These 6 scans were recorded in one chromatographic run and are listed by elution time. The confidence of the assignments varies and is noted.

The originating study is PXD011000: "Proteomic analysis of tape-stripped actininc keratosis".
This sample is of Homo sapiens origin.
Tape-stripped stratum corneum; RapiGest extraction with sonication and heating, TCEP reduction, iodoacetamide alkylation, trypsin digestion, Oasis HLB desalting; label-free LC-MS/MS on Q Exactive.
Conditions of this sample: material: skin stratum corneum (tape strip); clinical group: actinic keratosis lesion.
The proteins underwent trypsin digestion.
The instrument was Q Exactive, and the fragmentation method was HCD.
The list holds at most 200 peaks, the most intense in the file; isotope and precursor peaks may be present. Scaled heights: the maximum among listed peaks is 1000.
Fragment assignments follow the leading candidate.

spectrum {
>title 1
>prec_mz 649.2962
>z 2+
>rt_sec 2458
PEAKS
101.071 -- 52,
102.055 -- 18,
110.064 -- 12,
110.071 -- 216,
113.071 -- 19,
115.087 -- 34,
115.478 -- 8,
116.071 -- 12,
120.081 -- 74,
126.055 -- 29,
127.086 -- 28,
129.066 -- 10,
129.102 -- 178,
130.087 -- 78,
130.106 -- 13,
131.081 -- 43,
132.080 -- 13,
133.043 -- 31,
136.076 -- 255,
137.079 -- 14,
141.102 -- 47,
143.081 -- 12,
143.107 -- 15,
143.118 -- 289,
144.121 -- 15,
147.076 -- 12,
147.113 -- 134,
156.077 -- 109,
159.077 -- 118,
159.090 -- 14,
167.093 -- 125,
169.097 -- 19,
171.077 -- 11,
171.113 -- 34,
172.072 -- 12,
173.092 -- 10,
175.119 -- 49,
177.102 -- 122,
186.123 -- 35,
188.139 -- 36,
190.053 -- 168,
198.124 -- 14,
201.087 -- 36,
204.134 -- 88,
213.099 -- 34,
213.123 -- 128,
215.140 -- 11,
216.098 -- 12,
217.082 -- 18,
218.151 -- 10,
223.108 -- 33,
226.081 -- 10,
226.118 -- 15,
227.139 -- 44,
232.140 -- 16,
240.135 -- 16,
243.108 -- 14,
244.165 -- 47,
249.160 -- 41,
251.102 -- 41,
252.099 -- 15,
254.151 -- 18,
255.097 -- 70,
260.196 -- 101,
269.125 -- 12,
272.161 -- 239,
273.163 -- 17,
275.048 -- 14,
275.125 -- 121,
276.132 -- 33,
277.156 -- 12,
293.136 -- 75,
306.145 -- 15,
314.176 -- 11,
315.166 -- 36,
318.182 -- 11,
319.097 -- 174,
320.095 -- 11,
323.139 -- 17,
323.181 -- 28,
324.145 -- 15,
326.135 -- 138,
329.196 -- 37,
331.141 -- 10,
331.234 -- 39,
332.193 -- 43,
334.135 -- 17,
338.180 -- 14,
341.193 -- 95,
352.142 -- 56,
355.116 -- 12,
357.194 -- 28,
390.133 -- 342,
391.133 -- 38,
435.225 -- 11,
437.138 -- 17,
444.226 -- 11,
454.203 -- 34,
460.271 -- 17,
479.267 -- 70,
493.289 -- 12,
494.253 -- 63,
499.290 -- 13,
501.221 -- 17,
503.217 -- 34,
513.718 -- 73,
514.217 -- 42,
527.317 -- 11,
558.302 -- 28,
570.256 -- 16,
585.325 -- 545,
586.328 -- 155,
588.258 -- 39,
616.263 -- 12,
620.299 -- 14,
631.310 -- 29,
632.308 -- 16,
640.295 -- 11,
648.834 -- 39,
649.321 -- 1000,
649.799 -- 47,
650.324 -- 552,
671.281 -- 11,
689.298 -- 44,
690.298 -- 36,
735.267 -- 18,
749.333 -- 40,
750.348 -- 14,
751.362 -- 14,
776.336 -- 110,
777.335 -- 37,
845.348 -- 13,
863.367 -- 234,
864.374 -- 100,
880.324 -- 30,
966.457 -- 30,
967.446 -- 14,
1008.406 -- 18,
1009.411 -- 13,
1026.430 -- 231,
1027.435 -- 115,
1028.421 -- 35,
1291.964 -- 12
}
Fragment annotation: y1 +K 147.113; y2 +H(+57.02) 341.193; y3 +C(+57.02) 501.221; y4 +S 588.258; y5 +T 689.298; y6 +S 776.336; y7 +S 863.367; y8 +Y 1026.430; y8^2+ 513.718; y9^2+ +I 570.256; b2 +TG 159.077; b3 +I 272.161; b4 +Y 435.225; y1-18 129.102; y1-17 130.087; y2-18 323.181; b3-18 254.151; a2 131.081; a3 244.165; parent-18^2+ 640.295; Imm-H 110.071; Imm-C(cam) 133.043; Imm-Y 136.076; y1-18 isotope 130.106; Imm-Y isotope 137.079; b3 isotope 273.163; y8^2+ isotope 514.217; y5 isotope 690.298; y6 isotope 777.335; y7 isotope 864.374; y8 isotope 1027.435
Ranked matches:
1. TGIYSSTSC(+57.02)H(+57.02)K	75%
Measured neutral mass: 1296.578 Da

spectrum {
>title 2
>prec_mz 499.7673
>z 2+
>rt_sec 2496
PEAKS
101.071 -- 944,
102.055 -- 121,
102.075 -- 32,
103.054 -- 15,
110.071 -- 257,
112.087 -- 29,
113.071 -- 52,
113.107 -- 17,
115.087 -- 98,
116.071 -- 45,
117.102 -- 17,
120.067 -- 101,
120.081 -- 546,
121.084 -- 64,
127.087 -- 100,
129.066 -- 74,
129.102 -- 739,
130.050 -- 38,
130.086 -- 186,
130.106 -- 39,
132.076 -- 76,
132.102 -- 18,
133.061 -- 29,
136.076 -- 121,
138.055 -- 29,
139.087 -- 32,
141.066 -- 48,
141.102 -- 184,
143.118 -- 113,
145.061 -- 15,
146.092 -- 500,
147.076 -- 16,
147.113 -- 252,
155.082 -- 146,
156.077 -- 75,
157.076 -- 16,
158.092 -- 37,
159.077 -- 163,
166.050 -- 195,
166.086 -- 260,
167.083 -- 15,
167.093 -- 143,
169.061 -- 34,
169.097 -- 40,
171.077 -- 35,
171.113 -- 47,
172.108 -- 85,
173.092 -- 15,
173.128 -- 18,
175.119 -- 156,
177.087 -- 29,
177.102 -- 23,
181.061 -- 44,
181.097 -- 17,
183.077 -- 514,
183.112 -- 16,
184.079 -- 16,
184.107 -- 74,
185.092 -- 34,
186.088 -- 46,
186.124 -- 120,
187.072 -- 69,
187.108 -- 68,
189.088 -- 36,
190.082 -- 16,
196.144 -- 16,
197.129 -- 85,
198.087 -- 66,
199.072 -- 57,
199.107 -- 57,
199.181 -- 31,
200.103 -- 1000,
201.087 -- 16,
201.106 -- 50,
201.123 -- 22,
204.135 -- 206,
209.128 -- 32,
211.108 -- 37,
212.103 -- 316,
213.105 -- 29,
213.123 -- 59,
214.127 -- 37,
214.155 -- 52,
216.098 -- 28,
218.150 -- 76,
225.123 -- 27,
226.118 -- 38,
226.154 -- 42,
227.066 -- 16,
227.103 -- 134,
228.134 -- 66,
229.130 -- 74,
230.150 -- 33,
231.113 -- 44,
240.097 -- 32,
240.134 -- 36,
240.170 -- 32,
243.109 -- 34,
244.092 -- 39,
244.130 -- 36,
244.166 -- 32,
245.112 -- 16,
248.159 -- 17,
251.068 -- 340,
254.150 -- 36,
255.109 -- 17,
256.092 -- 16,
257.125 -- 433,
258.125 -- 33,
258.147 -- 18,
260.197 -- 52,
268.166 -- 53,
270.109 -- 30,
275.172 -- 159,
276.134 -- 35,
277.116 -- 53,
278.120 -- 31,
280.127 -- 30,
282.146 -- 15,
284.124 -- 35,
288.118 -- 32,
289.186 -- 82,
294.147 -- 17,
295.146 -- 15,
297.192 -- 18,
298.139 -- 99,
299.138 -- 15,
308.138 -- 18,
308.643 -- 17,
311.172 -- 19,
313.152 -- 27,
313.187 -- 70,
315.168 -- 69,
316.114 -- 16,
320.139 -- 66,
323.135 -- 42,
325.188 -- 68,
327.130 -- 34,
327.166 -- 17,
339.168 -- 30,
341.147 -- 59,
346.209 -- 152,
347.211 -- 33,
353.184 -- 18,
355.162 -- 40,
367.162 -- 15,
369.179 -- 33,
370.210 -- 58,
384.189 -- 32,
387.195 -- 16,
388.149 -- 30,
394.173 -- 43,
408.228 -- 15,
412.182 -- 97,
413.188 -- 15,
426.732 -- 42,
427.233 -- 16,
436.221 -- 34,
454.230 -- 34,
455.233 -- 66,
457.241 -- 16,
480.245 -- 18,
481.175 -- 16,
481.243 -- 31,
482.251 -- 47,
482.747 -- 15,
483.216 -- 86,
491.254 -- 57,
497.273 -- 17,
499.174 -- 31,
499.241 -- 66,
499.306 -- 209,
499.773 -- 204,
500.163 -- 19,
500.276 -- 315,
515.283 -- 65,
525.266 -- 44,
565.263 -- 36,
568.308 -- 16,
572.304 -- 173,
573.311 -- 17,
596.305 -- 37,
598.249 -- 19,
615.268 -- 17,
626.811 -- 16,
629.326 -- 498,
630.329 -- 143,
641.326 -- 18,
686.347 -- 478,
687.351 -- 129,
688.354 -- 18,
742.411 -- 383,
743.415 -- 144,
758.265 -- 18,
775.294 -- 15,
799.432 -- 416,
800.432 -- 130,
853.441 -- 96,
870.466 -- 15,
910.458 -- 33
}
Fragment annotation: y1 +K 147.113; y2 +A 218.150; y3 +A 289.186; y5 +PE(+57.02) 572.304; y6 +G 629.326; y6^2+ 315.168; y7 +G 686.347; y8 +L 799.432; b2 +AQ 200.103; b3 +L 313.187; b4 +G 370.210; y1-18 129.102; y1-17 130.086; y2-17 201.123; y4-18 457.241; y9-17 910.458; b2-17 183.077; b4-17 353.184; a2 172.108; parent-17^2+ 491.254; internal GGP 212.103; internal LGG 228.134; internal GPE(+57.02)-18 323.135; internal LGGP 325.188; internal GPE(+57.02) 341.147; internal PE(+57.02)A 355.162; internal GPE(+57.02)A 412.182; Imm-Q 101.071; Imm-Q isotope 102.075; y1-18 isotope 130.106; b2-17 isotope 184.079; b2 isotope 201.106; internal GGP isotope 213.105; internal GPE(+57.02)A isotope 413.188; y5 isotope 573.311; y6 isotope 630.329; y7 isotope 687.351; y7 2nd isotope 688.354; y8 isotope 800.432
Ranked matches:
1. AQLGGPE(+57.02)AAK	45%
2. (+57.02)-AQLGGPEAAK	10%
3. AQLGGPEAAK(+57.02)	5%
The site of the modification is ambiguous.
Measured neutral mass: 997.520 Da

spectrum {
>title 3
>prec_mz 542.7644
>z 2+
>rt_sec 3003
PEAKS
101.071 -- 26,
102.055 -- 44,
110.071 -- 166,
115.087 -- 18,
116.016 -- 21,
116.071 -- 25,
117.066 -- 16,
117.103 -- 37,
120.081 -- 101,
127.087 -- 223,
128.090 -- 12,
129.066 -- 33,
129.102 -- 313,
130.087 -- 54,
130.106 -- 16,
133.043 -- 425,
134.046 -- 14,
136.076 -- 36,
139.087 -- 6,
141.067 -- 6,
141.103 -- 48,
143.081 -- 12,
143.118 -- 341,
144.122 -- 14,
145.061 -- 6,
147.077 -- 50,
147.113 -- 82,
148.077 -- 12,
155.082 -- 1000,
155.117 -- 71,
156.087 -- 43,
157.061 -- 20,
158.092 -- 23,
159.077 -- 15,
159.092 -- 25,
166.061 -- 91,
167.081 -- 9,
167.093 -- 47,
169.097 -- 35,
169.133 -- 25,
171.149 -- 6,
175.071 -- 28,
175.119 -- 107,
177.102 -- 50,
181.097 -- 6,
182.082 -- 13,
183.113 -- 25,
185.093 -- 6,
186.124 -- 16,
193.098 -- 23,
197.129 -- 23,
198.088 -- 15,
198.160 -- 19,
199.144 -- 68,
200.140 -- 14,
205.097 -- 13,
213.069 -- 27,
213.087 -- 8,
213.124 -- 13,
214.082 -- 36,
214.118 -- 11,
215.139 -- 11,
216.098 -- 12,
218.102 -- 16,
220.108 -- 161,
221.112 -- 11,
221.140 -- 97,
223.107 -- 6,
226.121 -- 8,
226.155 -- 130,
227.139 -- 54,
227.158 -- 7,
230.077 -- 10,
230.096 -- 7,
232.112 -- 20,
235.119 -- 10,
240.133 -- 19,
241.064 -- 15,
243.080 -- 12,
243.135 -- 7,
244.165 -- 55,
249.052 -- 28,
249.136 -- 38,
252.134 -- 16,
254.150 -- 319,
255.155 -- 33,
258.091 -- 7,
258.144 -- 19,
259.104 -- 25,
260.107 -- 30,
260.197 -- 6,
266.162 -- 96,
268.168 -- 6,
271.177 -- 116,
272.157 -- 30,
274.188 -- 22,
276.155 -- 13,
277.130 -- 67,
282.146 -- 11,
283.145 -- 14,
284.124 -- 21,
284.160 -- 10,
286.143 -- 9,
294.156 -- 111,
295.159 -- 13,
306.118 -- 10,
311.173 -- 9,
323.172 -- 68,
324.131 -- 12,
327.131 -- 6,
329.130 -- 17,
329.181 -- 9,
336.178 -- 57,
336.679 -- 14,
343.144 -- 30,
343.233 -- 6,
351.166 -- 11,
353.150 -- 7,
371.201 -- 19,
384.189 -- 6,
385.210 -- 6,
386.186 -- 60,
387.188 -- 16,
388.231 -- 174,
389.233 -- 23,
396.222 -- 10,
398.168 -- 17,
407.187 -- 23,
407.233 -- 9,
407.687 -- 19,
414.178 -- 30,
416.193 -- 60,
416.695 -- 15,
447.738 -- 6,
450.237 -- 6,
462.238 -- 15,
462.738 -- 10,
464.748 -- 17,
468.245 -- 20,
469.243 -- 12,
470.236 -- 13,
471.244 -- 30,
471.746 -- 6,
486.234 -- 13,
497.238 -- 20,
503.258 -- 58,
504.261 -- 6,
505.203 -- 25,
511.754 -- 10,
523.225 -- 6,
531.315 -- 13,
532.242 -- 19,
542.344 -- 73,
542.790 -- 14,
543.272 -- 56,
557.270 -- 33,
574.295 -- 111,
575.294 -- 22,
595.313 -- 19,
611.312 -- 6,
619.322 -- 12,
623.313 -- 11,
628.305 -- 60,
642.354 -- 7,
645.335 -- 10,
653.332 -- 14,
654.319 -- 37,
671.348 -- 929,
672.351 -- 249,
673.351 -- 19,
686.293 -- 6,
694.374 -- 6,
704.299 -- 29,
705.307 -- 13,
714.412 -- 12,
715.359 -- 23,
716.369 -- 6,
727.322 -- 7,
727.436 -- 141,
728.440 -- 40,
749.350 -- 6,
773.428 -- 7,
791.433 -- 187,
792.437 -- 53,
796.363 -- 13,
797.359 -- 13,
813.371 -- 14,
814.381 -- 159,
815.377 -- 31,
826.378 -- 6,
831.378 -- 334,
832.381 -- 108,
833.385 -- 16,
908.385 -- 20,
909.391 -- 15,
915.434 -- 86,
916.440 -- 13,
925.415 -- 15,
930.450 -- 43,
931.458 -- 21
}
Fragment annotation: y1 +R 175.119; y2 +V 274.188; y3 +N 388.231; y4 +D 503.258; y5 +A 574.295; y6 +P 671.348; y6^2+ 336.178; y7 +C(+57.02) 831.378; y7^2+ 416.193; y8 +V 930.450; b2 +(+26.02)-AG 155.082; b3 +V 254.150; b4 +C(+57.02) 414.178; y1-17 158.092; y3-17 371.201; y4-17 486.234; y5-17 557.270; y6-18 653.332; y6-17 654.319; y7-18 813.371; y7-18^2+ 407.187; a2 127.087; a3 226.155; a4 386.186; internal PA-28 141.103; internal PA 169.097; internal NV-28 186.124; internal NV 214.118; internal DN 230.077; internal C(+57.02)P-28 230.096; internal VC(+57.02)-28 232.112; internal C(+57.02)P 258.091; internal VC(+57.02) 260.107; internal PAD 284.124; internal C(+57.02)PA 329.130; internal PADN 398.168; internal PADNV 497.238; Imm-C(cam) 133.043; a2 isotope 128.090; Imm-C(cam) isotope 134.046; b2 isotope 156.087; a3 isotope 227.158; b3 isotope 255.155; y6^2+ isotope 336.679; a4 isotope 387.188; y3 isotope 389.233; y7-18^2+ isotope 407.687; y7^2+ isotope 416.695; y4 isotope 504.261; y5 isotope 575.294; y6 isotope 672.351; y6 2nd isotope 673.351; y7 isotope 832.381; y7 2nd isotope 833.385; y8 isotope 931.458
Ranked matches:
1. (+26.02)-AGVC(+57.02)PADNVR	85%
Mass error: +1.0 ppm
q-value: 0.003
Measured neutral mass: 1083.514 Da
Order not fixed by the main ion series: A1-G2

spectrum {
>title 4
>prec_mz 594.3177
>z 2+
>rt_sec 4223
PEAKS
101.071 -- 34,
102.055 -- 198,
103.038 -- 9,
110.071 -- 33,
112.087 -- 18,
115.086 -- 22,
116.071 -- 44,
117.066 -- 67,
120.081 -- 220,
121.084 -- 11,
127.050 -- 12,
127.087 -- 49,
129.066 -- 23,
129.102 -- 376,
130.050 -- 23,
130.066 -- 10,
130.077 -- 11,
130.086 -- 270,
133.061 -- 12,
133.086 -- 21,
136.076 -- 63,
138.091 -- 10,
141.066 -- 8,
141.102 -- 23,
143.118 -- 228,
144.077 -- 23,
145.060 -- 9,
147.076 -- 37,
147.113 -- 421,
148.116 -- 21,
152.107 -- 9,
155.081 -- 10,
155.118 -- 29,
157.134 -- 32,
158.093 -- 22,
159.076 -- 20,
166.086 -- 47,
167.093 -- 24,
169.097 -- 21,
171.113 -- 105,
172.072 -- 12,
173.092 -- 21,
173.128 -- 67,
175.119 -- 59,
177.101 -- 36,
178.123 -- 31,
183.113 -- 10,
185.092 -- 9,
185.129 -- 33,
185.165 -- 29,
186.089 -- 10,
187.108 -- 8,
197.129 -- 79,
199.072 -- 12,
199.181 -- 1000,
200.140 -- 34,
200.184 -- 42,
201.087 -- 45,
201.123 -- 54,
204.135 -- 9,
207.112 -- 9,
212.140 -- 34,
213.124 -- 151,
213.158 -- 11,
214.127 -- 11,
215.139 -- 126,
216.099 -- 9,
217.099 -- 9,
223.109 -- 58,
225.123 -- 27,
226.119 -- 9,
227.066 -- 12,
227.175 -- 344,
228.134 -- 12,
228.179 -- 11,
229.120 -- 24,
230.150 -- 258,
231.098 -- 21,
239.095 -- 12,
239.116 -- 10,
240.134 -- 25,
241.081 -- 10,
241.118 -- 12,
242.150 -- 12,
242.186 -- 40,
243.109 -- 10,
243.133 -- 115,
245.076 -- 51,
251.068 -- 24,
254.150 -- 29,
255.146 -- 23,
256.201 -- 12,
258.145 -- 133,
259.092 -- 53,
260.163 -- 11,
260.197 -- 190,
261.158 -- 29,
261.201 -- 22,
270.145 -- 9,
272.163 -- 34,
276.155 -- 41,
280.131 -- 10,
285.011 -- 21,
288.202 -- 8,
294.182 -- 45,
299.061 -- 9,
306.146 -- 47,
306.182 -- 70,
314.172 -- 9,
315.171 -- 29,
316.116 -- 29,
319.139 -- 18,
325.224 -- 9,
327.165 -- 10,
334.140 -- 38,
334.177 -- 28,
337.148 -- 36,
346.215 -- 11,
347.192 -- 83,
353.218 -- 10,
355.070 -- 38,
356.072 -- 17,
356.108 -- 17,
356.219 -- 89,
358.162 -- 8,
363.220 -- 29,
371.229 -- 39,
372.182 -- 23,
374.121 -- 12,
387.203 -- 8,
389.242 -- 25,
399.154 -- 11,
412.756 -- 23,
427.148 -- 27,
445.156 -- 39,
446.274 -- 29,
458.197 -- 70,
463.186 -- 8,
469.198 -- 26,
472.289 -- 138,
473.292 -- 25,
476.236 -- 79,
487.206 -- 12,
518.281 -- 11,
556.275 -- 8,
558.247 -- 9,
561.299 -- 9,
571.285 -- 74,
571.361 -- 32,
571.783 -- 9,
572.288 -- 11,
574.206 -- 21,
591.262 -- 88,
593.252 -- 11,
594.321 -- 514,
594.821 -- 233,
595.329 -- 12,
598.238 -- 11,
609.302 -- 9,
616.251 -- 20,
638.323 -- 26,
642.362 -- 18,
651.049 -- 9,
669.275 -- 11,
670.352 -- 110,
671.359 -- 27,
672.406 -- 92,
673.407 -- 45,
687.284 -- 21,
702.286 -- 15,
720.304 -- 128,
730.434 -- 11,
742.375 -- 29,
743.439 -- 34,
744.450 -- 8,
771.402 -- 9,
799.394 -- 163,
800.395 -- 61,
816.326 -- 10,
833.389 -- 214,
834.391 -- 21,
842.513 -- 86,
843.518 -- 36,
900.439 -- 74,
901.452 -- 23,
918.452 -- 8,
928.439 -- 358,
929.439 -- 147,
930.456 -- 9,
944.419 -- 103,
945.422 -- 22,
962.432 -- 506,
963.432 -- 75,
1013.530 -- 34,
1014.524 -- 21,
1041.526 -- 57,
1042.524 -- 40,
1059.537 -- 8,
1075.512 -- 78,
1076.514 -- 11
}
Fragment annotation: y1 +K 147.113; y2 +I 260.197; y3 +E 389.242; y4 +E 518.281; y6 +LV 730.434; b3 +RE(+57.02)D 458.197; b4 +L 571.285; b5 +V 670.352; b6 +E 799.394; b7 +E 928.439; b8 +I 1041.526; y1-18 129.102; y1-17 130.086; y2-18 242.186; y3-18 371.229; b5-17^2+ 327.165; a5 642.362; a6 771.402; a7 900.439; a8 1013.530; parent^2+ 594.321; internal VEE 358.162; Imm-E 102.055; Imm-R-17 112.087; y1 isotope 148.116; y2 isotope 261.201; b4 isotope 572.288; parent^2+ isotope 594.821; b5 isotope 671.359; b6 isotope 800.395; b7 isotope 929.439; b8 isotope 1042.524
Ranked matches:
1. RE(+57.02)DLVEEIK	35%
2. (+57.02)-REDLVEEIK	20%
3. RED(+57.02)LVEEIK	10%
The site of the modification is ambiguous.
Measured neutral mass: 1186.621 Da

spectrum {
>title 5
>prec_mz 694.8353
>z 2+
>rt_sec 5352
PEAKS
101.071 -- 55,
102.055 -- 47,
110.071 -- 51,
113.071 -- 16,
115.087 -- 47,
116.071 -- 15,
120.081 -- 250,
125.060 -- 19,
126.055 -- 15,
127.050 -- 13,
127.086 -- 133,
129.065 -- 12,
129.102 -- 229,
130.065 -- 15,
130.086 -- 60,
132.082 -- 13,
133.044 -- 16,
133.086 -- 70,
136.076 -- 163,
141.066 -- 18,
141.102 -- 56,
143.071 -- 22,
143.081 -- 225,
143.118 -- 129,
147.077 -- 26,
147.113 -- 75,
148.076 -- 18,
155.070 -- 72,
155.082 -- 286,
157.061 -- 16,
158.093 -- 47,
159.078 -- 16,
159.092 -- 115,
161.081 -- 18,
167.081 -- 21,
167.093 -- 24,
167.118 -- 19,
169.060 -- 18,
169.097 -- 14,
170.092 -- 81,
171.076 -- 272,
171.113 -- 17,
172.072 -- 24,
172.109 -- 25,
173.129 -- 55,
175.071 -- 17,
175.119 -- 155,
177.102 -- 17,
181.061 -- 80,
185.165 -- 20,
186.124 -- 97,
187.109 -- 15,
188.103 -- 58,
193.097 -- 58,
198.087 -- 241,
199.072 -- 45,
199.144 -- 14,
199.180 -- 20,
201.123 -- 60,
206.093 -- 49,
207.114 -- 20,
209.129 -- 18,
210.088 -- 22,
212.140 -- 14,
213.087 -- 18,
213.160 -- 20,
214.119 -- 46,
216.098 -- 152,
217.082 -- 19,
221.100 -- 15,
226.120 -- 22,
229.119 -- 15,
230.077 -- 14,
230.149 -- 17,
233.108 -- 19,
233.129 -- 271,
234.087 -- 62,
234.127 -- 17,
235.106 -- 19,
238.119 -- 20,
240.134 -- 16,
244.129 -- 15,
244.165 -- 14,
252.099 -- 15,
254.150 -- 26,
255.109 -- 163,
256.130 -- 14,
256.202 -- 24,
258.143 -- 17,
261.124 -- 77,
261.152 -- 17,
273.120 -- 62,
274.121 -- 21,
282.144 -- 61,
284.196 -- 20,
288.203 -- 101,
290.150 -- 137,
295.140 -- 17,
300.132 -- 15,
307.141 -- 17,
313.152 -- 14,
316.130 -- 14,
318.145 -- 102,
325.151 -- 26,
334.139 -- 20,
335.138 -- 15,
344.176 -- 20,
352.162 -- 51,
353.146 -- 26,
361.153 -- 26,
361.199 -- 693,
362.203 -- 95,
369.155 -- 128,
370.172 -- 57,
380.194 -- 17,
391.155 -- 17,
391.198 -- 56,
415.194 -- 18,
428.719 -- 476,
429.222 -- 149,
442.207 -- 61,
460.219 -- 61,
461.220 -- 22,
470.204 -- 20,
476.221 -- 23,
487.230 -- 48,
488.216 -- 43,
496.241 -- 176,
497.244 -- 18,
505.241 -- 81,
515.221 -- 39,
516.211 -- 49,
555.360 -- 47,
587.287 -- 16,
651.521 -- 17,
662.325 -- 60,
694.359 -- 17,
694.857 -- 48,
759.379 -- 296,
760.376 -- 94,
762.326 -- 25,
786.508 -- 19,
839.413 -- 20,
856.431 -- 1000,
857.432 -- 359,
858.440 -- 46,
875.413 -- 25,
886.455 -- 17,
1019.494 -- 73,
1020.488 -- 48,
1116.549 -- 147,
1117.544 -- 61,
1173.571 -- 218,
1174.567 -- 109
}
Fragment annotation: y1 +R 175.119; y2 +W 361.199; y3 +D 476.221; y5 +SV 662.325; y6 +P 759.379; y6^2+ 380.194; y7 +P 856.431; y7^2+ 428.719; y8 +Y 1019.494; y9 +P 1116.549; y10 +G 1173.571; y10^2+ 587.287; b2 +(+57.02)-GT 216.098; b3 +G 273.120; b4 +P 370.172; y1-17 158.093; y2-17 344.176; y7-17 839.413; b2-18 198.087; b3-18 255.109; b4-18 352.162; b5-18 515.221; a2 188.103; internal GP-28 127.086; internal TG-18 141.066; internal GP 155.082; internal TG 159.078; internal SV-18 169.097; internal SV 187.109; internal PY-28 233.129; internal TGP-18 238.119; internal TGP 256.130; internal PY 261.124; internal PPS 282.144; internal GPY 318.145; internal SVDW 488.216; internal PPSVD 496.241; Imm-Y 136.076; Imm-W 159.092; b3 isotope 274.121; y2 isotope 362.203; y7^2+ isotope 429.222; internal PPSVD isotope 497.244; y6 isotope 760.376; y7 isotope 857.432; y7 2nd isotope 858.440; y8 isotope 1020.488; y9 isotope 1117.544; y10 isotope 1174.567
Ranked matches:
1. (+57.02)-GTGPYPPSVDWR	55%
Measured neutral mass: 1387.656 Da

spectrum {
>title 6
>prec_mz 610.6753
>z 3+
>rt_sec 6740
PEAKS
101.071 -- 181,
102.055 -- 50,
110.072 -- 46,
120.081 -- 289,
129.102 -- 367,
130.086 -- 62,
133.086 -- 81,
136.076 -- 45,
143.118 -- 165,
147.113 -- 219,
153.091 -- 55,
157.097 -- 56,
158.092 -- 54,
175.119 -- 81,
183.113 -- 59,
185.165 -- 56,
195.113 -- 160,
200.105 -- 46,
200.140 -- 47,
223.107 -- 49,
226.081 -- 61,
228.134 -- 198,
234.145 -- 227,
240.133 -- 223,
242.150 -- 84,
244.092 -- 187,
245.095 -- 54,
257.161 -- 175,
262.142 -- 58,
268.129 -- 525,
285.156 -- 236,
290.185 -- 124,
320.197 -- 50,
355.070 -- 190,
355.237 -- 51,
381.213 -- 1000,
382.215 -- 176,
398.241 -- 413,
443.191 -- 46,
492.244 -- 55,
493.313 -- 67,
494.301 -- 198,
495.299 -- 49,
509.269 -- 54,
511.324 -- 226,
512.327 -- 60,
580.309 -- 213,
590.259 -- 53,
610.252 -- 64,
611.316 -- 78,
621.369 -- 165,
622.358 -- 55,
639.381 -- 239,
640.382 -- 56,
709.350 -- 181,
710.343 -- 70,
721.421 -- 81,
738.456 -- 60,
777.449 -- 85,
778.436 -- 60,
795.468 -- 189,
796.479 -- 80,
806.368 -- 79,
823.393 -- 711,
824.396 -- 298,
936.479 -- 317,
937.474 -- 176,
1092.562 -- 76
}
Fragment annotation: y1 +K 147.113; y2 +S 234.145; y3 +F 381.213; y4 +Q 509.269; y5 +A 580.309; y6 +E 709.350; y7 +N 823.393; y8 +I 936.479; y10 +GV 1092.562; b2 +(+57.02)-QV 285.156; b3 +I 398.241; b4 +L 511.324; b5 +Q 639.381; b6 +V 738.456; b7 +G 795.468; y1-18 129.102; y1-17 130.086; y4-17 492.244; y7-17 806.368; b2-17 268.129; b4-18 493.313; b4-17 494.301; b5-18 621.369; b5-17 622.358; b6-17 721.421; a1 158.092; a2 257.161; internal VG 157.097; internal AQ 200.105; internal QV-28 200.140; internal NE-18 226.081; internal QV 228.134; internal LQ 242.150; internal NE 244.092; internal ILQ 355.237; internal NEAQ 443.191; Imm-Q 101.071; Imm-E 102.055; Imm-F 120.081; internal NE isotope 245.095; y3 isotope 382.215; b4-17 isotope 495.299; b4 isotope 512.327; b5 isotope 640.382; y7 isotope 824.396; y8 isotope 937.474
Ranked matches:
1. (+57.02)-QVILQVGVINEAQFSK	60%
Measured neutral mass: 1829.004 Da